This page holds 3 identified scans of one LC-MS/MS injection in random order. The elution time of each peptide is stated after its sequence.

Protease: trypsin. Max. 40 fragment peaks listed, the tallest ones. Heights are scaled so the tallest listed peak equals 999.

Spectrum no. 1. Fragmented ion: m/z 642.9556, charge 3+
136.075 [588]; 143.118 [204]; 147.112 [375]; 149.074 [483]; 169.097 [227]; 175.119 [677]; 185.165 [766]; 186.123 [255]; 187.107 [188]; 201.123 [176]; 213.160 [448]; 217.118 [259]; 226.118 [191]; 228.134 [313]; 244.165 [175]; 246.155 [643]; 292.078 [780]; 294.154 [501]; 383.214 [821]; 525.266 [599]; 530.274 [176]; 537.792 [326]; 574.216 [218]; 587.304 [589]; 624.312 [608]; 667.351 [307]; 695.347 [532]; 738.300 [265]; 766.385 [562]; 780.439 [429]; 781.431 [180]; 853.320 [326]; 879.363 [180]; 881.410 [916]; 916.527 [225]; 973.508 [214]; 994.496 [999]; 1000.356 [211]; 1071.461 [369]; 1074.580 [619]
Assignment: AGQNKPAIFM[Oxidation]DC[Trioxidation]GFHAR [fairly confident]
Identified fragments: 175.119 -> y1 +R, 246.155 -> y2 +A, 383.214 -> y3 +H, 530.274 -> y4 +F, 587.304 -> y5 +G, 294.154 -> y5^2, 738.300 -> y6 +C[Trioxidation], 853.320 -> y7 +D, 1000.356 -> y8 +M[Oxidation], 574.216 -> y9^2 +F, 667.351 -> b7, 780.439 -> b8 +I
Eluted at 54.1 min

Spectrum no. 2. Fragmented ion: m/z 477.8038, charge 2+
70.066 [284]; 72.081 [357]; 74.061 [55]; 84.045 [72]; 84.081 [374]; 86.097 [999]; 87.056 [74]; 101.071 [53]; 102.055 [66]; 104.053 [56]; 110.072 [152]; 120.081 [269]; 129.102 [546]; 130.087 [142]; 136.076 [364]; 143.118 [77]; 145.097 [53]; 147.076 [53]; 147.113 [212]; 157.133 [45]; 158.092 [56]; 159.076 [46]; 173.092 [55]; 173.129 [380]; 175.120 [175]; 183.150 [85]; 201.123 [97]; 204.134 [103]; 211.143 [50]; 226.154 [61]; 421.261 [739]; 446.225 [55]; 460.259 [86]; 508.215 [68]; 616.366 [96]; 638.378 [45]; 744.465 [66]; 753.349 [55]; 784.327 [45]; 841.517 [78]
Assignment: IPKN[Deamidated]ALLGK [fairly confident]
Identified fragments: 147.113 -> y1 +K, 204.134 -> y2 +G, 616.366 -> y6, 744.465 -> y7 +K, 841.517 -> y8 +P, 421.261 -> y8^2, 211.143 -> b2 +IP, 129.102 -> y1-18, 130.087 -> y1-17, 183.150 -> a2, 226.154 -> int. PK, 70.066 -> Imm-P, 84.081 -> Imm-K-17, 86.097 -> Imm-L/I
Eluted at 35.8 min

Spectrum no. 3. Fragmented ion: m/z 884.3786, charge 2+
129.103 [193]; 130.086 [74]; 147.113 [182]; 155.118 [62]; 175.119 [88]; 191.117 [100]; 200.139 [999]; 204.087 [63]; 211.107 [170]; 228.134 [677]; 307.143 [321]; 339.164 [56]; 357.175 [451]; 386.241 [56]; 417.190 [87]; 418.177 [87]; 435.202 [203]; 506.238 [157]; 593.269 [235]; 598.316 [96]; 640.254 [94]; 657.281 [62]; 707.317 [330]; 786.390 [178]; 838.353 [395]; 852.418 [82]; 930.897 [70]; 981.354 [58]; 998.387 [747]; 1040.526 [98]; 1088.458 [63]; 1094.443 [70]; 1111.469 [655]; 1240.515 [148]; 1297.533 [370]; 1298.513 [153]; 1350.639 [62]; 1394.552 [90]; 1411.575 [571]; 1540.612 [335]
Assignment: NLENGELC[Carbamidomethyl]MNSAQC[Carbamidomethyl]K [confident]
Identified fragments: 147.113 -> y1 +K, 307.143 -> y2 +C[Carbamidomethyl], 435.202 -> y3 +Q, 506.238 -> y4 +A, 593.269 -> y5 +S, 707.317 -> y6 +N, 838.353 -> y7 +M, 998.387 -> y8 +C[Carbamidomethyl], 1111.469 -> y9 +L, 1240.515 -> y10 +E, 1297.533 -> y11 +G, 1411.575 -> y12 +N, 1540.612 -> y13 +E, 228.134 -> b2 +NL, 357.175 -> b3 +E, 657.281 -> b6 +NGE, 129.103 -> y1-18, 130.086 -> y1-17, 417.190 -> y3-18, 418.177 -> y3-17, 981.354 -> y8-17, 1094.443 -> y9-17, 1394.552 -> y12-17, 211.107 -> b2-17, 339.164 -> b3-18, 640.254 -> b6-17, 200.139 -> a2
Eluted at 55.5 min